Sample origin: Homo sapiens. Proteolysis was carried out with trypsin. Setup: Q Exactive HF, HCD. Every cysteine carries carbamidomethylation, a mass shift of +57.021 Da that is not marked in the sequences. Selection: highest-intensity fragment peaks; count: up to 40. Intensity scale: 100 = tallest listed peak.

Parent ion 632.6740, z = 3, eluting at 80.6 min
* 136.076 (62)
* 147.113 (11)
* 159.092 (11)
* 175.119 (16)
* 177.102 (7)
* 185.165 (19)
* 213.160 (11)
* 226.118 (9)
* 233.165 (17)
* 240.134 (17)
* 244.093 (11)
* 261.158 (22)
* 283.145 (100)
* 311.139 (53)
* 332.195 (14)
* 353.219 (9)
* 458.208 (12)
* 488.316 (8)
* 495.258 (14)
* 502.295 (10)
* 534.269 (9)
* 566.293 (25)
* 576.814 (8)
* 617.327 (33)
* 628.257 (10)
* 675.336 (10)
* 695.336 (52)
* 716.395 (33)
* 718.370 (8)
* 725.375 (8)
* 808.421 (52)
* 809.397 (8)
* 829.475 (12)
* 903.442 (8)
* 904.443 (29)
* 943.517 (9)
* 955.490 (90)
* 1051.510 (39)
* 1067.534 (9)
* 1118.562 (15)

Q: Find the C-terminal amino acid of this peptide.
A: Lysine, i.e. K.

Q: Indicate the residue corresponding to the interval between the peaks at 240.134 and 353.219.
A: Spacing 113.085 -> leucine or isoleucine (L/I), residue mass 113.084.

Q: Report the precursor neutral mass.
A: A neutral mass of 1895.000 Da follows from (m/z − 1.00728) × 3.

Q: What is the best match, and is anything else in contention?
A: (pyro)-QKLEDKVENLVDQLNK
Confidence: near certain, 99%

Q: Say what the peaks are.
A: 147.113 (y1), 240.134 (b2), 261.158 (y2), 353.219 (b3), 502.295 (y4), 534.269 (b9^2), 617.327 (y5), 716.395 (y6), 725.375 (b6), 829.475 (y7), 943.517 (y8), 1067.534 (b9)